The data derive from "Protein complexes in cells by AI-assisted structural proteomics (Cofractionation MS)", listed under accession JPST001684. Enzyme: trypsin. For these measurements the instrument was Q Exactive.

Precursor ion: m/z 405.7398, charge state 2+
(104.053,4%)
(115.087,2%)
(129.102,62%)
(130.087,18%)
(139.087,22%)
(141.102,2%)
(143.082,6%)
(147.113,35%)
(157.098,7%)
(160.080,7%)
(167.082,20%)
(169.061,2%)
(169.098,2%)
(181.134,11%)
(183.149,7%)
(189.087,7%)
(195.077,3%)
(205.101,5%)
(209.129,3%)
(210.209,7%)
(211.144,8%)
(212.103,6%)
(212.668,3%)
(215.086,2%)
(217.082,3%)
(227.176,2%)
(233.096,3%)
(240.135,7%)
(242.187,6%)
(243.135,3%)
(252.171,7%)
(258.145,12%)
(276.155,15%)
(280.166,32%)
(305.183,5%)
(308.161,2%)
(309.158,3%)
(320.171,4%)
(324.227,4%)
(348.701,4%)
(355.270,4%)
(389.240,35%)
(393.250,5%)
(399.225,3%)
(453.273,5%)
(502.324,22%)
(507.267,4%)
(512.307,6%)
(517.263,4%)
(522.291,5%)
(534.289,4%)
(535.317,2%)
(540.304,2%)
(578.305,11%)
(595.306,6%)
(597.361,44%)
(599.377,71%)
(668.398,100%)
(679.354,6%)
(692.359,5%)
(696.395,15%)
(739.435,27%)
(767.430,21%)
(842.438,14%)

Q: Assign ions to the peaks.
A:
| m/z | ion |
|---|---|
| 147.113 | y1 +K |
| 276.155 | y2 +E |
| 389.240 | y3 +I |
| 502.324 | y4 +I |
| 599.377 | y5 +P |
| 668.398 | y6 +S[Dehydrated] |
| 739.435 | y7 +A |
| 143.082 | b2 +AA |
| 212.103 | b3 +S[Dehydrated] |
| 309.158 | b4 +P |
| 129.102 | y1-H2O |
| 130.087 | y1-NH3 |
| 258.145 | y2-H2O |
| 115.087 | a2 |
| 139.087 | int. S[Dehydrated]P-CO |
| 167.082 | int. S[Dehydrated]P |
| 183.149 | int. PI-CO |
| 211.144 | int. PI |
| 227.176 | int. II |
| 243.135 | int. IE |
| 280.166 | int. S[Dehydrated]PI |
| 324.227 | int. PII |
| 393.250 | int. S[Dehydrated]PII |
| 453.273 | int. PIIE |

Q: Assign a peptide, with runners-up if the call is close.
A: AAS[Dehydrated]PIIEK - 0.90

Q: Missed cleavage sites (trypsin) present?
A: No missed sites.